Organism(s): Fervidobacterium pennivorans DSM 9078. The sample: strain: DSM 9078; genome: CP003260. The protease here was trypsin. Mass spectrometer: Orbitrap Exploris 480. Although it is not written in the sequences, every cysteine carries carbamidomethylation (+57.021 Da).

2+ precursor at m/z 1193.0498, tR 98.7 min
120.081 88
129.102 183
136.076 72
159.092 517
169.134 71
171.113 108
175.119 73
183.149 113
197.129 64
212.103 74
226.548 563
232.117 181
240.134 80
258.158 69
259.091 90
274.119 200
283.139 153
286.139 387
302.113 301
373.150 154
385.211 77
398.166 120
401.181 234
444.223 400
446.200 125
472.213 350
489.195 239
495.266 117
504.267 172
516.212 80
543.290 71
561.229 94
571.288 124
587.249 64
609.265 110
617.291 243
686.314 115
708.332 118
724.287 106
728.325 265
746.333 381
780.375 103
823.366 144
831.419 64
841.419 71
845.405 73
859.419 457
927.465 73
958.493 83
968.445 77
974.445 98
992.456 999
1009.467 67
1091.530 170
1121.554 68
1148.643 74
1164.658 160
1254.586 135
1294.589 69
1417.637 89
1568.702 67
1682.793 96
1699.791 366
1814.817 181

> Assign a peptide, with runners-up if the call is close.
* VADWVDPNAYYVPDFEKEID - 99%

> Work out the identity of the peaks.
- 120.08: immonium F
- 136.08: immonium Y
- 159.09: immonium W
- 171.11: b2
- 283.14: PNA internal
- 286.14: b3
- 373.15: ADW internal
- 398.17: DPNA internal
- 401.18: DWV internal
- 444.22: a4
- 446.20: PNAY internal
- 472.21: b4
- 489.20: PDFE internal
- 504.27: y4
- 516.21: DWVD internal
- 543.29: a5
- 571.29: b5
- 609.27: PNAYY internal
- 617.29: PDFEK internal
- 686.31: b6
- 708.33: PNAYYV internal
- 746.33: PDFEKE internal
- 780.38: y6
- 968.45: b9
- 974.45: y8-H2O
- 992.46: y8
- 1091.53: y9
- 1254.59: y10
- 1294.59: b11
- 1417.64: y11
- 1699.79: y14
- 1814.82: y15